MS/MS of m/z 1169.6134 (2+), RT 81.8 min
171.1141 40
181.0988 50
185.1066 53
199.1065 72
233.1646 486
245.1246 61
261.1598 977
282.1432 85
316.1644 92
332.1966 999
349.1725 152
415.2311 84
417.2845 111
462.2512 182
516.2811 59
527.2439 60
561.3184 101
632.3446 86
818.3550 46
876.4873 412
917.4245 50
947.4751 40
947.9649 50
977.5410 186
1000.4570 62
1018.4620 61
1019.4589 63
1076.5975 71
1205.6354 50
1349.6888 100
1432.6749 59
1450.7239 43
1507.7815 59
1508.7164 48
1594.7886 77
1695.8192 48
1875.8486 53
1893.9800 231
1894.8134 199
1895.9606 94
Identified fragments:
b3: 332.1966
b2: 261.1598
a2: 233.1646
y8: 876.4873
y19: 1893.9800
y9: 977.5410
y4: 462.2512
y3: 349.1725
y5: 561.3184
y13: 1349.6888
internal PFA: 316.1644
internal PFAV: 415.2311
y16: 1594.7886
internal PT: 199.1065
y10: 1076.5975
y15: 1507.7815
internal PT-18: 181.0988
y11: 1205.6354
y17: 1695.8192
y14: 1450.7239
y19(2+): 947.4751
internal AV: 171.1141
Potential peptides: {"FIAIPTTSGTGSEVTPFAVISDK": "confident"}
Modifications: none
Elemental formula: C106H168N24O35
Monoisotopic mass: 2337.2104 Da
Error: +0.8 ppm
Explained intensity: 78%
Bonds covered: 15 of 22
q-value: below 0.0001
Protein match: Aldehyde-alcohol dehydrogenase (adhE, A0A0H2ZM56)
Residues: 607-629
Observed mass: 2337.212 Da

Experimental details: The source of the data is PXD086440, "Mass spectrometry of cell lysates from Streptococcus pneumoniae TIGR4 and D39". Species in the dataset: Streptococcus pneumoniae TIGR4 and Streptococcus pneumoniae D39. Sample details: strain: D39; genotype: wild type; material: cell lysate; extract: size-exclusion fractions 4-5, >10 kDa, SDS-PAGE band. The protease used was trypsin. The mass spectrometer was Q Exactive HF.